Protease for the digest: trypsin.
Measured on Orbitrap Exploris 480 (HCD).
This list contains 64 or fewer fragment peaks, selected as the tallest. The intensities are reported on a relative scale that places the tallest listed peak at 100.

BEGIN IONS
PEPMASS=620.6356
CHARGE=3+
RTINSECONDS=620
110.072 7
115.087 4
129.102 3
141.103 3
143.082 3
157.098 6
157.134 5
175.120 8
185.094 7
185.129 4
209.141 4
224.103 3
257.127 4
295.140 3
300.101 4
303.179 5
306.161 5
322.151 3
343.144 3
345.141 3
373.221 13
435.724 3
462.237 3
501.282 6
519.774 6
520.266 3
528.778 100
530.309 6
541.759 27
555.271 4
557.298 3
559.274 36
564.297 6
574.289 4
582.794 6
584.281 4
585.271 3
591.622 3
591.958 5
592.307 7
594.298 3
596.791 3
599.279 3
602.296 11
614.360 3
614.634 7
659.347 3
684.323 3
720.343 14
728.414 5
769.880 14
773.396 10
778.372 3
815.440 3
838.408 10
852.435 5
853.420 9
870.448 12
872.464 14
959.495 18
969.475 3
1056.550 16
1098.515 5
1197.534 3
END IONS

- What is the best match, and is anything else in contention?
  SPHVNKDSREQFEMR (prob. 99%)

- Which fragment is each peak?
  559.274 (y13+++) | 541.759 (y8++) | 720.343 (y11++) | 769.880 (y12++) | 838.408 (y13++) | 175.120 (y1+) | 614.634 (prec-H2O+++) | 110.072 (imm(H)) | 185.094 (b2+) | 157.098 (a2+) | 306.161 (y2+) | 591.958 (y14+++ 13C) | 599.279 (y9++) | 591.622 (y14+++) | 1197.534 (y9+) | 322.151 (b3+)
Probably mixed in: LAPSGSNLQPTR/2 at m/z 620.84, with 185.129 (b2+) | 373.221 (y3+) | 501.282 (y4+) | 728.414 (y6+) | 815.440 (y7+) | 872.464 (y8+) | 959.495 (y9+) | 1056.550 (y10+)